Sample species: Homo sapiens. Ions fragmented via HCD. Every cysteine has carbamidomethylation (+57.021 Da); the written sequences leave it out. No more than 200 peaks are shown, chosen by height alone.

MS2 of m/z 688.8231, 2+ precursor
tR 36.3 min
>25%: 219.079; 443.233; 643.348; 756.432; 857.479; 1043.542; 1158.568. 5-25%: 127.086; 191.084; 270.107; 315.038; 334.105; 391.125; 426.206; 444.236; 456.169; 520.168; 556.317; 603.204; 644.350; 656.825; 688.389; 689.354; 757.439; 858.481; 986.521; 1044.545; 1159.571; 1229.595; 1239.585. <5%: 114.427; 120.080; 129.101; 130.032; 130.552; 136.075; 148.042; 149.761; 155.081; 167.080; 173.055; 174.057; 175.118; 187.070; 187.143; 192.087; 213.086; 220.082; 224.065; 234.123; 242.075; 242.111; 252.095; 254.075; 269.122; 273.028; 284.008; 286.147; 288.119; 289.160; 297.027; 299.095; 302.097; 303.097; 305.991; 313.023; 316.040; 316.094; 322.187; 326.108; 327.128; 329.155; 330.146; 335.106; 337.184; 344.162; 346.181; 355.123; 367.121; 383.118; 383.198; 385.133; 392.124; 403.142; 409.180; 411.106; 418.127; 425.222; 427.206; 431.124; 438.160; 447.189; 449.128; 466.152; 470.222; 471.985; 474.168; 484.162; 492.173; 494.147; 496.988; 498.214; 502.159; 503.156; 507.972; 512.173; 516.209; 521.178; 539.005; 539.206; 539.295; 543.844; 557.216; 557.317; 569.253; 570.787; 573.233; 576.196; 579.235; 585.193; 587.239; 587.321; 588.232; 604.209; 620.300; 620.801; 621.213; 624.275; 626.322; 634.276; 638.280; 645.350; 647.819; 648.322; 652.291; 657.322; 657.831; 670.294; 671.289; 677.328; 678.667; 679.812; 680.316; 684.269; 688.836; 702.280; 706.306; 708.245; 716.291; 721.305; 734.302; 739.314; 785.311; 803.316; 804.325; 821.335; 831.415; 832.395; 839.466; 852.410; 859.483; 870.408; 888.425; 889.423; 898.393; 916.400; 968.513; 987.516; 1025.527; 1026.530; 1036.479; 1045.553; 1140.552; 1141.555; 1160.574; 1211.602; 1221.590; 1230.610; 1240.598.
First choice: M[Oxidation]ADGETISLPGNR (0.99)
Modifications: oxidation on M1
Elemental formula: C55H93N17O22S
Monoisotopic mass: 1375.6402 Da
Share of listed intensity explained: 82%
Cleavages seen: 12 of 12
Protein's organism: Homo sapiens
Marked peaks:
443.233 y(4)
643.348 y(6)
857.479 y(8)
1043.542 y(10)
756.432 y(7)
1158.568 y(11)
219.079 b(2)
191.084 a(2)
556.317 y(5)
644.350 y(6) 13C
858.481 y(8) 13C
334.105 b(3)
444.236 y(4) 13C
426.206 y(4)-NH3
1159.571 y(11) 13C
1044.545 y(10) 13C
986.521 y(9)
520.168 b(5)
757.439 y(7) 13C
603.204 b(6)-H2O
270.107 b(3)-CH4SO
391.125 b(4)
456.169 b(5)-CH4SO
656.825 prec-CH4SO(2+)
1229.595 y(12)
621.213 b(6)
175.118 y(1)
803.316 b(8)-H2O
155.081 b(2)-CH4SO
316.094 b(3)-H2O
716.291 b(7)-H2O
679.812 prec-H2O(2+)
346.181 y(3)
1140.552 y(11)-H2O
987.516 y(9) 13C
492.173 a(5)
1025.527 y(10)-H2O
502.159 b(5)-H2O
327.128 b(4)-CH4SO
1141.555 y(11)-H2O 13C
557.317 y(5) 13C
859.483 y(8) 13C2
557.216 b(6)-CH4SO
657.322 prec-CH4SO(2+) 13C
680.316 prec-H2O(2+) 13C
302.097 internal DGE
839.466 y(8)-H2O
734.302 b(7)
968.513 y(9)-H2O
916.400 b(9)-H2O
403.142 internal DGET
1045.553 y(10) 13C2
821.335 b(8)
604.209 b(6)-H2O 13C
335.106 b(3) 13C
804.325 b(8)-H2O 13C
1160.574 y(11) 13C2
220.082 b(2) 13C
1026.530 y(10)-H2O 13C
427.206 y(4)-NH3 13C
626.322 y(6)-NH3
269.122 internal PGN
425.222 y(4)-H2O
192.087 a(2) 13C
1211.602 y(12)-H2O
392.124 b(4) 13C
645.350 y(6) 13C2
288.119 internal GET
329.155 y(3)-NH3
187.070 internal AD
706.306 a(7)
539.295 y(5)-NH3
570.787 y(11)-H2O(2+)
289.160 y(2)
303.097 internal DGE 13C
173.055 internal DG